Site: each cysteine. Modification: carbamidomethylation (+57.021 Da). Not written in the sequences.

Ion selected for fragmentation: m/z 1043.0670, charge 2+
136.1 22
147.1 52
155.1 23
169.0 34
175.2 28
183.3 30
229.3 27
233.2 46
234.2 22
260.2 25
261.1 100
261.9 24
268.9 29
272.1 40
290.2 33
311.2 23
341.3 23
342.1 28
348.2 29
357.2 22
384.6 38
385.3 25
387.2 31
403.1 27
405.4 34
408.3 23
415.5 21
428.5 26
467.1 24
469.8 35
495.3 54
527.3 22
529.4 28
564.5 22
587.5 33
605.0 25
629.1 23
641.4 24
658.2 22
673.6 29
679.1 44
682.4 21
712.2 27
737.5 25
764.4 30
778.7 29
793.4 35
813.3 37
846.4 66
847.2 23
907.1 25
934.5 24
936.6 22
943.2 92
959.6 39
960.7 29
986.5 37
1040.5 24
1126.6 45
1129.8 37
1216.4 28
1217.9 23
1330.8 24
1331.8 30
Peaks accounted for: 147.1 = y1, 260.2 = y2, 846.4 = y8, 959.6 = y9, 1129.8 = y11, 1330.8 = y13, 813.3 = y15 2+, 943.2 = y17 2+, 986.5 = y18 2+, 1126.6 = b10, 641.4 = y6-NH3, 737.5 = b6-H2O, 136.1 = imm(Y), 960.7 = y9 isotope
Matches:
#1 ISPYFFNSGLLSTGIDIIK | firm
Modified residues: none; Elemental formula: C99H153N21O28; Error: +0.0 ppm; Bonds covered: 9 of 18; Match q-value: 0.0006; Precursor neutral mass: 2084.119 Da

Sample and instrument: Sample: Buchnera aphidicola str. APS (Acyrthosiphon pisum). Recorded for this sample: strain: APS (symbiont of Acyrthosiphon pisum); material: Buchnera cells isolated from pea aphids; host: Acyrthosiphon pisum line LSR1, 4th instar. Enzyme used for proteolysis: trypsin. The instrument used was Orbitrap Fusion. MS2 resolution: low (0.5 m/z tolerance).